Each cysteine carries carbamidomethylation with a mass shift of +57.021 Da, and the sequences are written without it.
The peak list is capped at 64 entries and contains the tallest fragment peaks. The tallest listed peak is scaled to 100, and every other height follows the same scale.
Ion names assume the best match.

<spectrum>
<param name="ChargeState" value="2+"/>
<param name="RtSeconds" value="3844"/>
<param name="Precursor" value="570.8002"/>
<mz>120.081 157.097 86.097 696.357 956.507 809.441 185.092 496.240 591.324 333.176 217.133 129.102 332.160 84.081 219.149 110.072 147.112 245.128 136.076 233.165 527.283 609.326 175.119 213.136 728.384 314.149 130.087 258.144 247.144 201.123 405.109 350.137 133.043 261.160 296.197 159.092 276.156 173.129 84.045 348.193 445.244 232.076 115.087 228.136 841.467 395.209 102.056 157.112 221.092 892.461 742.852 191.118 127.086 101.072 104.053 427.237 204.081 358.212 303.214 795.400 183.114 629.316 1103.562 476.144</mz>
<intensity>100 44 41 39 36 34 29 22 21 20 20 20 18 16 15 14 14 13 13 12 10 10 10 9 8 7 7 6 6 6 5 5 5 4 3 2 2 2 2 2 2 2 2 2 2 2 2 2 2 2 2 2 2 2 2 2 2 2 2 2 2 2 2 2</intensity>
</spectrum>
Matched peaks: 147.112 (y1 +K); 276.156 (y2 +E); 333.176 (y3 +G); 496.240 (y4 +Y); 609.326 (y5 +L); 696.357 (y6 +S); 809.441 (y7 +L); 956.507 (y8 +F); 527.283 (y9++ +P); 185.092 (b2 +SP); 332.160 (b3 +F); 445.244 (b4 +L); 129.102 (y1-H2O); 130.087 (y1-NH3); 258.144 (y2-H2O); 314.149 (b3-H2O); 427.237 (b4-H2O); 157.097 (a2); 173.129 (LS-CO internal); 183.114 (LS-H2O internal); 201.123 (LS internal); 217.133 (PF-CO internal); 221.092 (YG internal); 233.165 (FL-CO internal); 245.128 (PF internal); 261.160 (FL internal); 348.193 (FLS internal); 350.137 (YGE internal); 358.212 (PFL internal); 84.045 (immonium E-H2O); 84.081 (immonium K-NH3); 86.097 (immonium L/I); 102.056 (immonium E); 120.081 (immonium F); 136.076 (immonium Y)
Best hit: SPFLSLYGEK - 99%
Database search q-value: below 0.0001
Protein: AB hydrolase-1 domain-containing protein (DPMN_170270, A0A9D4IEF1)
Location: 206-215
Taxon: Dreissena polymorpha

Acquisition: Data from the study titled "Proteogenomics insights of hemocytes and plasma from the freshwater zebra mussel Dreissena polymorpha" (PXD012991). Organism(s): Dreissena polymorpha. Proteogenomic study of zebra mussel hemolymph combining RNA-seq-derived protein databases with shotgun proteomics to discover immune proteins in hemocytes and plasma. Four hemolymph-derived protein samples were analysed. Proteolysis: trypsin. The peptides were measured on Q Exactive.